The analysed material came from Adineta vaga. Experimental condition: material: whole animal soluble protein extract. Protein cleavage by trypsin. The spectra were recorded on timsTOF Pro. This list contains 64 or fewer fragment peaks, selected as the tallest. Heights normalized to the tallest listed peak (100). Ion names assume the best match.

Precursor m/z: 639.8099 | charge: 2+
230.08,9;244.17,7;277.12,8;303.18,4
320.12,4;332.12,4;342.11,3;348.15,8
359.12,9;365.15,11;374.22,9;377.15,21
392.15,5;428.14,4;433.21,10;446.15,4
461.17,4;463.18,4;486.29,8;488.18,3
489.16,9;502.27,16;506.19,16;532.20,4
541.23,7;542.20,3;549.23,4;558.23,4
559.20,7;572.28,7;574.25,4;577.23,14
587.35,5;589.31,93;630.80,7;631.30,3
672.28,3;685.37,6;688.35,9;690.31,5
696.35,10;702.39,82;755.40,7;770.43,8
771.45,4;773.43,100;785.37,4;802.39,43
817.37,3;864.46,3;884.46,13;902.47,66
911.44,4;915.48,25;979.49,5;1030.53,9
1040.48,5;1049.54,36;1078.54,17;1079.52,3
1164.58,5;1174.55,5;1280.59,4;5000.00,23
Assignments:
303.18  y2 +QR
374.22  y3 +A
502.27  y4 +Q
589.31  y5 +S
702.39  y6 +L
773.43  y7 +A
902.47  y8 +E
1049.54  y9 +F
230.08  b2 +ND
377.15  b3 +F
506.19  b4 +E
577.23  b5 +A
690.31  b6 +L
572.28  y5-17
685.37  y6-17
884.46  y8-18
488.18  b4-18
489.16  b4-17
549.23  a5
630.80  parent-18^2
631.30  parent-17^2
277.12  int FE
392.15  int DFE
463.18  int DFEA
Possible sequences: {"NDFEALSQAQR": 0.99}
Error: +4.1 ppm
Matched intensity: 64%
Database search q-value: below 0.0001
Observed mass: 1277.605 Da